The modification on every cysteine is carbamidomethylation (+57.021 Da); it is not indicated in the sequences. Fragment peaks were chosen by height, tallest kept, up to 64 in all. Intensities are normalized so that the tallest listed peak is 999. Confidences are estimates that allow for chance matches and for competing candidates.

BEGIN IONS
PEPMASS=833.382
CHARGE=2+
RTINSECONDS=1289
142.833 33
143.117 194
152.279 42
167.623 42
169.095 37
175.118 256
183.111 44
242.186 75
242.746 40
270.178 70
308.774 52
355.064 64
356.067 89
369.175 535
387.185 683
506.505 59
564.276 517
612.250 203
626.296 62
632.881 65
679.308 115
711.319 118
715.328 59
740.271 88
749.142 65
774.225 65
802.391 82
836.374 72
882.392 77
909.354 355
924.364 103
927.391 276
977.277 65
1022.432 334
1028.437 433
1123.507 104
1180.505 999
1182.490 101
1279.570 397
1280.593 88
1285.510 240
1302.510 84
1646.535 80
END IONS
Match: [Acetyl]-DTKVGTIDDDPEYR
Est. probability: 98%
Could also be: n/a
Modified residues: acetylation on the N-terminus | Formula: C70H108N18O29 | Calculated monoisotopic mass: 1664.7530 Da | Matched intensity: 55%
Fragment ions:
175.118	y1+
369.175	b3-H2O+
387.185	b3+
564.276	y4+
679.308	y5+
909.354	y7+
1022.432	y8+
1180.505	y10+
1279.570	y11+

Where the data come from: This one is from Homo sapiens. Conditions of this sample: run type: fraction series; strain: Jurkat; material: cell lysate; extract: ubiquitinated peptides (COFRADIC enrichment); method: Q Exactive. Proteins were subjected to digestion with trypsin. Tandem mass spectra were obtained by HCD.